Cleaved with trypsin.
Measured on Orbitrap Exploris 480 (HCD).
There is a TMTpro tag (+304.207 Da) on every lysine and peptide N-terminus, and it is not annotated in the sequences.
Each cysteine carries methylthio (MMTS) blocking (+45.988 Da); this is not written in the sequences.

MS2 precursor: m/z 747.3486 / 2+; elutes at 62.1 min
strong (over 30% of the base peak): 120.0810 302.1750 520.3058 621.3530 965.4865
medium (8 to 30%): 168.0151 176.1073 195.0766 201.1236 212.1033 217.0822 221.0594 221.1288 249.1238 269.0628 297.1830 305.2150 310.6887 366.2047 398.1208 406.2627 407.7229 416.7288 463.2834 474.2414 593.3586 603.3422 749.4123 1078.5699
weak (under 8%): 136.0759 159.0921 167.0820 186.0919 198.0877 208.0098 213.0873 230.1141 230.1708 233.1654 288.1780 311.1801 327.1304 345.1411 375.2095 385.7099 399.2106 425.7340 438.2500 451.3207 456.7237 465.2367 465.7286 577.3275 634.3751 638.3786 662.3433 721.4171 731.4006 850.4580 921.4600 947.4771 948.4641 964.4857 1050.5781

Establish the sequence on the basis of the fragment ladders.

The precursor, m/z 747.3486 with charge state 2+, has neutral mass 1492.683 Da.

Reading the b ions from the N-terminus, with a proton (1.007) as the start:
b1 406.2627: +405.2554 = T with the terminal +304.21
b2 463.2834: +57.0207 = G
b3 520.3058: +57.0224 = G
b4 621.3530: +101.0472 = T
b5 749.4123: +128.0593 = Q
b6 850.4580: +101.0457 = T
b7 965.4865: +115.0285 = D
b8 1078.5699: +113.0834 = L/I
Between the last b ion and the whole peptide (MH+ - H2O): 397.11 = residues left unassigned

Result: TGGTQTDL(397.11 Da), incomplete where a mass is shown. Leu and Ile weigh the same, so both are written L.

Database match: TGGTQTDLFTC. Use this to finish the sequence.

397.11 = FTC(+45.99) (calculated 397.113)
Total: 1492.686 Da calculated, 1492.683 Da from the precursor.

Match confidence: very high
Fragment ions: y1 168.0151, y2 269.0628, b1 406.2627, b2 463.2834, b3 520.3058, b4 621.3530, b5 749.4123, b6 850.4580, b7 965.4865, b8 1078.5699, y3-H2O 398.1208, b4-H2O 603.3422, b5-H2O 731.4006, b7-H2O 947.4771, b7-NH3 948.4641, a4 593.3586, a5 721.4171, a8 1050.5781, int(TQ-H2O) 212.1033, int(TD) 217.0822, int(FT-CO) 221.1288, int(TQ) 230.1141, int(FT) 249.1238, int(QTD-H2O) 327.1304, int(QTD) 345.1411, immonium F 120.0810, tag ion 305.2150